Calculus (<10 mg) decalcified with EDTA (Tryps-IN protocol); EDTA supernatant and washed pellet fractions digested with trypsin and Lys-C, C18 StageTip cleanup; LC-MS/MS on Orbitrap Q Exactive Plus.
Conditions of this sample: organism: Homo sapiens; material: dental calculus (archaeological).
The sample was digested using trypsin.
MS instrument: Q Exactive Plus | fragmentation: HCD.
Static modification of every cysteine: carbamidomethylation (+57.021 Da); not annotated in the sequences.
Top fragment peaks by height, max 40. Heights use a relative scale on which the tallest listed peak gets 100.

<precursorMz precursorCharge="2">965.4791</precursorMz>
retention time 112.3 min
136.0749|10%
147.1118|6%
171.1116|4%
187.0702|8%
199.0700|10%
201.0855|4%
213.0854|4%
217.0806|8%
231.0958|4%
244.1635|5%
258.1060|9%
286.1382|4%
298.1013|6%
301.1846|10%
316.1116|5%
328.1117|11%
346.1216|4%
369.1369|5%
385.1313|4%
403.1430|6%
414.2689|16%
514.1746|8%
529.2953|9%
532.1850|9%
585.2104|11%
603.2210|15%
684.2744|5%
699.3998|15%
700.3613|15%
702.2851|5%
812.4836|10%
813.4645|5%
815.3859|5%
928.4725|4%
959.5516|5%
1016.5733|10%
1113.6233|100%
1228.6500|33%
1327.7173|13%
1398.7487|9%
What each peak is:
* 147.1118 = y1
* 171.1116 = internal AV
* 187.0702 = internal EG
* 199.0700 = b2-H2O
* 201.0855 = internal EA
* 213.0854 = internal DP
* 217.0806 = b2
* 231.0958 = internal TE
* 244.1635 = y2
* 258.1060 = internal GEA
* 286.1382 = internal AVD
* 298.1013 = internal EGE-H2O
* 301.1846 = y3
* 316.1116 = internal EGE
* 328.1117 = b3-H2O
* 346.1216 = b3
* 385.1313 = b4-H2O
* 403.1430 = b4
* 414.2689 = y4
* 514.1746 = b5-H2O
* 529.2953 = y5
* 532.1850 = b5
* 585.2104 = b6-H2O
* 603.2210 = b6
* 684.2744 = b7-H2O
* 699.3998 = y7
* 702.2851 = b7
* 812.4836 = y8
* 959.5516 = y9
* 1016.5733 = y10
* 1113.6233 = y11
* 1228.6500 = y12
* 1327.7173 = y13
* 1398.7487 = y14
Putative IDs: {"DTEGEAVDPGFLGLDIGPK": "very high"}
Precursor mass error: +3.6 ppm
Matched intensity: 90%
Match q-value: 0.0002
Observed mass: 1928.944 Da
Order not shown by the fragments: D1-T2, G13-L14